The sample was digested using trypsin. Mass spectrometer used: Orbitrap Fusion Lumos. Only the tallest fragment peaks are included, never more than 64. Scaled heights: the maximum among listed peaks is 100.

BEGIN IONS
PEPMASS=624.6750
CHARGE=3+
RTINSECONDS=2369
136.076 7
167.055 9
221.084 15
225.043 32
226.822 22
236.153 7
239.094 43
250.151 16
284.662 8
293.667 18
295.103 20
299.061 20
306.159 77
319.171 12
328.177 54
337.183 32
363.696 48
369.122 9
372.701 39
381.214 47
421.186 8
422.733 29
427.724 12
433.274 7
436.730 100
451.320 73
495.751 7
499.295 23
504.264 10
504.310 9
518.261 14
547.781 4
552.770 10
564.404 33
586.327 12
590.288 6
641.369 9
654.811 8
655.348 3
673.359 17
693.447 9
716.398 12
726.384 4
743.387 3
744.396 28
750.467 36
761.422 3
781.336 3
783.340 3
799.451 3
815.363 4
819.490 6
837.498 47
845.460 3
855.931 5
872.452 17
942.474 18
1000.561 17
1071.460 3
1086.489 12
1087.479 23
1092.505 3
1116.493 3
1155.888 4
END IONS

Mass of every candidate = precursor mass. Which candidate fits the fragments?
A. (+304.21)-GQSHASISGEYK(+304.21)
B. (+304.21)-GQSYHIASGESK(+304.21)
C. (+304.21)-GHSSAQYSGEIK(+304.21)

It's C: (+304.21)-GHSSAQYSGEIK(+304.21).

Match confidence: 0.99
Assignments:
y(1): 451.32
y(2): 564.40
y(3): 693.45
y(4): 750.47
y(5): 837.50
y(6): 1000.56
y(11)+++: 504.26
b(2): 499.30
b(2)++: 250.15
b(3): 586.33
b(3)++: 293.67
b(4): 673.36
b(4)++: 337.18
b(5): 744.40
b(5)++: 372.70
b(6): 872.45
b(6)++: 436.73
b(7)++: 518.26
b(9)++: 590.29
b(10)++: 654.81
y(5)-H2O: 819.49
b(3)-H2O++: 284.66
b(4)-H2O: 655.35
b(4)-H2O++: 328.18
b(5)-H2O: 726.38
b(5)-H2O++: 363.70
b(6)-H2O++: 427.72
b(8)-H2O++: 552.77
a(5): 716.40
imm Y: 136.08